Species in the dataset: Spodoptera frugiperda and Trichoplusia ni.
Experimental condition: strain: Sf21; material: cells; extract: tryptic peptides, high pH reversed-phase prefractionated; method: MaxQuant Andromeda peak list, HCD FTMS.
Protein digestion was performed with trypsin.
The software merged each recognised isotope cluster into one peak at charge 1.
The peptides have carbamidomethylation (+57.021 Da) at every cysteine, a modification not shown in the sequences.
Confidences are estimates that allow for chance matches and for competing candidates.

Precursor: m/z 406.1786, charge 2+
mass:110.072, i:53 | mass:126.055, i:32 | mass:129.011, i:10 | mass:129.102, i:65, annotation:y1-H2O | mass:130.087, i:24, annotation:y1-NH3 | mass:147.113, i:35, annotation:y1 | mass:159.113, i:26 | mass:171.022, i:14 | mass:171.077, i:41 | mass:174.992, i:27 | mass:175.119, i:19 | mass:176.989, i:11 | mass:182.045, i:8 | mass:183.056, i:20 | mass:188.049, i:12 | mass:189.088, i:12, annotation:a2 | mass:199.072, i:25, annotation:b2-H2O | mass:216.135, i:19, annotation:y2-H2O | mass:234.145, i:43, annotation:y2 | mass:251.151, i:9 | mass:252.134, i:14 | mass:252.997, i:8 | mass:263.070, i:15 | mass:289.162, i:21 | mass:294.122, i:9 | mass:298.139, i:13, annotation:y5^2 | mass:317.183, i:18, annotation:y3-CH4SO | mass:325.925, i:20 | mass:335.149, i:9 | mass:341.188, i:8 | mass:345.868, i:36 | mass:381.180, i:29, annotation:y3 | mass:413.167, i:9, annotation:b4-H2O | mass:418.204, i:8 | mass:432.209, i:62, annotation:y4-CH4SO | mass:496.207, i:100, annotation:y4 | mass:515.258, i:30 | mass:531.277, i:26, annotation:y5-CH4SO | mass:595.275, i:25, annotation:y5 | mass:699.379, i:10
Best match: ESVDM[+15.9949]SK
Certainty: almost certain
Molecular formula: C31H54N8O15S
Calculated mass: 810.3429 Da
Precursor error: -0.4 ppm
Intensity explained: 52%
Backbone bonds with an ion: 5 of 6
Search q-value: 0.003
Measured neutral mass: 810.343 Da